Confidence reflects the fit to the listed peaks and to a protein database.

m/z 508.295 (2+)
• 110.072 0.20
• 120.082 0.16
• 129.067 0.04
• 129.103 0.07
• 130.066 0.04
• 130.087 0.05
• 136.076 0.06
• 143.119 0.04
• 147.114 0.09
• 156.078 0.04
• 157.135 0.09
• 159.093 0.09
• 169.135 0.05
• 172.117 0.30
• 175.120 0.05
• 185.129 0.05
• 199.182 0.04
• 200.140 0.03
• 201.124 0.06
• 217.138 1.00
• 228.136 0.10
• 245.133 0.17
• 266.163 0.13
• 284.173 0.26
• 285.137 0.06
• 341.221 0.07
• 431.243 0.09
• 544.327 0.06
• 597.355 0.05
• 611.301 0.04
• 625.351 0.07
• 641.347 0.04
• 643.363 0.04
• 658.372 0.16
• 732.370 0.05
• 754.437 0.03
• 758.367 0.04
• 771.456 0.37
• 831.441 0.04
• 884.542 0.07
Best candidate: MILNLFHK, probability 99%
Chemical formula: C48H78N12O10S
Monoisotopic mass: 1014.5685 Da
Bonds covered: 7 of 7
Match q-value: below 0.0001
Taxon: Bombyx mori
Measured neutral mass: 1014.575 Da
What each peak is:
• 110.072 0.20 <imm. H>
• 120.082 0.16 <imm. F>
• 129.067 0.04 <?>
• 129.103 0.07 <y1-18>
• 130.066 0.04 <?>
• 130.087 0.05 <y1-17>
• 136.076 0.06 <?>
• 143.119 0.04 <?>
• 147.114 0.09 <y1>
• 156.078 0.04 <?>
• 157.135 0.09 <?>
• 159.093 0.09 <?>
• 169.135 0.05 <?>
• 172.117 0.30 <?>
• 175.120 0.05 <?>
• 185.129 0.05 <?>
• 199.182 0.04 <?>
• 200.140 0.03 <int(LN-28)>
• 201.124 0.06 <?>
• 217.138 1.00 <a2>
• 228.136 0.10 <int(LN)>
• 245.133 0.17 <b2>
• 266.163 0.13 <y2-18>
• 284.173 0.26 <y2>
• 285.137 0.06 <int(FH)>
• 341.221 0.07 <int(ILN)>
• 431.243 0.09 <y3>
• 544.327 0.06 <y4>
• 597.355 0.05 <?>
• 611.301 0.04 <?>
• 625.351 0.07 <?>
• 641.347 0.04 <y5-17>
• 643.363 0.04 <?>
• 658.372 0.16 <y5>
• 732.370 0.05 <?>
• 754.437 0.03 <?>
• 758.367 0.04 <?>
• 771.456 0.37 <y6>
• 831.441 0.04 <?>
• 884.542 0.07 <y7>

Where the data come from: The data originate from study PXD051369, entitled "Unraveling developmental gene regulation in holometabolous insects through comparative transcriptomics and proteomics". Source organism: Bombyx mori. Recorded for this sample: material: whole animal; time: egg, freshly laid (white); stage: egg. enzyme=trypsin. Spectra were acquired by HCD fragmentation; the instrument was Orbitrap Exploris 480.